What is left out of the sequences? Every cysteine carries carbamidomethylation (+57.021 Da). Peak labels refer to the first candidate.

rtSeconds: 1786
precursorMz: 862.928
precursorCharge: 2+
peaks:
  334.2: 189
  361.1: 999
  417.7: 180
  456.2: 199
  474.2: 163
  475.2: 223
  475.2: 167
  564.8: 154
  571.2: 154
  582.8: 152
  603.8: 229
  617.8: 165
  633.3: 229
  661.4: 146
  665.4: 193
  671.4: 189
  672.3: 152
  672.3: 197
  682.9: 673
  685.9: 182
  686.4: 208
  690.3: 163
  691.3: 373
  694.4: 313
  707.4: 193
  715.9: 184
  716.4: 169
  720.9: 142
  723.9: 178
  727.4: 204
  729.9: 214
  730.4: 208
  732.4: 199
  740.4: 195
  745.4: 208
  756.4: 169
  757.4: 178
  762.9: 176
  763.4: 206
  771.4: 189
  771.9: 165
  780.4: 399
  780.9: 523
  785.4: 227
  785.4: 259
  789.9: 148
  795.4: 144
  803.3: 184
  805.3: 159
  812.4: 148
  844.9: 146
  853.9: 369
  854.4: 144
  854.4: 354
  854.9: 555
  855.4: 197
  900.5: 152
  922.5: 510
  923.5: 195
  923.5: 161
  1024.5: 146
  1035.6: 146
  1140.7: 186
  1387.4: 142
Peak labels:
  665.4 y6
  922.5 y8 +KE
  1035.6 y9 +I
  682.9 y12++ +LDT
  740.4 y13++ +D
  361.1 b3 +NMD
  474.2 b4 +L
  690.3 b6 +DT
  803.3 b7 +I
  694.4 b12++
  780.4 b14++ +AT
  456.2 b4-H2O
  571.2 b5-H2O
  672.3 b6-H2O
  785.4 b7-H2O
  853.9 prec-H2O++
  923.5 y8 isotope
ID: NMDLDTIKEKAQATF
Estimated confidence: 0.99
Chemical formula: C74H121N19O26S | Intensity explained: 36% | Cleavages seen: 8 of 14 | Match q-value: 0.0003 | Protein: Complexin-4 (CPLX4, Q7Z7G2) | Position in protein: 132-146 | Protein's organism: Homo sapiens | Specificity: one end was not made by the enzyme

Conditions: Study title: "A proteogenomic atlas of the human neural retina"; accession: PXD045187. Organism of origin: Homo sapiens. Recorded for this sample: material: neural retina; clinical group: healthy (no visual impairment). The digest was prepared with chymotrypsin. Tandem mass spectra were obtained on timsTOF Pro 2. Low-resolution MS/MS; allow 0.5 m/z on fragment masses.